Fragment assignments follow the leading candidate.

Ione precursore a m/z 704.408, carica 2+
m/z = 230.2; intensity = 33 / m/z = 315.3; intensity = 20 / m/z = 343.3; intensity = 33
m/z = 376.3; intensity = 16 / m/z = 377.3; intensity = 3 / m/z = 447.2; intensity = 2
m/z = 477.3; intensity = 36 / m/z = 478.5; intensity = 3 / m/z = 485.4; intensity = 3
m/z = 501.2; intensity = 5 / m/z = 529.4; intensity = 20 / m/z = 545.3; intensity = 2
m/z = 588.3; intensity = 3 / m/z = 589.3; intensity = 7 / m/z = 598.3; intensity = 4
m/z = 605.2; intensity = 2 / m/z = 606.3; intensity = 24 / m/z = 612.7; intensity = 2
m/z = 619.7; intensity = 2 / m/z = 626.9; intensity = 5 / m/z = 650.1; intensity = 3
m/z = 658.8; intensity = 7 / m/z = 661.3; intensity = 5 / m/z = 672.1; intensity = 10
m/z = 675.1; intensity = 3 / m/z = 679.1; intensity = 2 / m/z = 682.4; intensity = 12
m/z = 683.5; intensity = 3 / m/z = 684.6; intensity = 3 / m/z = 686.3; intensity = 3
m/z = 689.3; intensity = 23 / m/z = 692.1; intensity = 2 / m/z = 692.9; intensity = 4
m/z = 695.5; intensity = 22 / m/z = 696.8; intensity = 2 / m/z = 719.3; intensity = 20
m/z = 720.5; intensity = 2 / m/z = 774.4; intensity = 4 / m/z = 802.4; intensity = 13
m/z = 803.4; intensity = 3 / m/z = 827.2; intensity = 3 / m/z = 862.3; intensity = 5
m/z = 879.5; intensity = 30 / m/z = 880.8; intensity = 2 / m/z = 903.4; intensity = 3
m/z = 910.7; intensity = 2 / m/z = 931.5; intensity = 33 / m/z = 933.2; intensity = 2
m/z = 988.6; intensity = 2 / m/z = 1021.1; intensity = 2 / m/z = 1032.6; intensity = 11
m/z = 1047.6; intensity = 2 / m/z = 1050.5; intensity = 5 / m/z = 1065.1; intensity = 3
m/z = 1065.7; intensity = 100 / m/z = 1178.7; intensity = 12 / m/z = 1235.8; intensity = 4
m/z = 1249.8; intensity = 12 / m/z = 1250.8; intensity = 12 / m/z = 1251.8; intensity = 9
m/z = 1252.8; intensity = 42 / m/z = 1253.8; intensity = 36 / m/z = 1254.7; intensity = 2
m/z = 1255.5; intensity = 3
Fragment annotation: 376.3: y1 +K[+229.1629] | 477.3: y2 +T | 606.3: y3 +E | 719.3: y4 +L | 879.5: y5 +C[+57.0215] | 1065.7: y6 +W | 343.3: b1 +[+229.1629]-I | 529.4: b2 +W | 689.3: b3 +C[+57.0215] | 802.4: b4 +L | 931.5: b5 +E | 1032.6: b6 +T | 588.3: y3-H2O | 589.3: y3-NH3 | 862.3: y5-NH3 | 1047.6: y6-H2O | 315.3: a1 | 501.2: a2 | 661.3: a3 | 774.4: a4 | 903.4: a5 | 695.5: p-H2O 2+ | 377.3: y1 isotope | 803.4: b4 isotope
Ranked matches:
* [+229.1629]-IWC[+57.0215]LETK[+229.1629], 99%
Elemental formula: C59[13C]8H108N12[15N]2O16S
Calculated monoisotopic mass: 1406.7998 Da
Explained intensity: 62%
Cleavages seen: 6 of 6
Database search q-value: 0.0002
Protein match: Guanine nucleotide-binding protein (PAPYR_234, A0ABQ8UVT2)
Observed mass: 1406.801 Da
Residues whose order the peaks leave open: none

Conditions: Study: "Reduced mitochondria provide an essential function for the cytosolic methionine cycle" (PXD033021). This one is from Paratrimastix pyriformis. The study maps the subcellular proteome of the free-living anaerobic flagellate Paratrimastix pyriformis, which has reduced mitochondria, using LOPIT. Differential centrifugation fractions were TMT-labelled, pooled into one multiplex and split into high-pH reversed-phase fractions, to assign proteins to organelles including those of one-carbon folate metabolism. Recorded for this sample: material: cells; tmt channels: differential centrifugation subcellular fractions (LOPIT). Cleavage enzyme: trypsin. Setup: Orbitrap Fusion, CID. Low-resolution MS/MS; allow 0.5 m/z on fragment masses.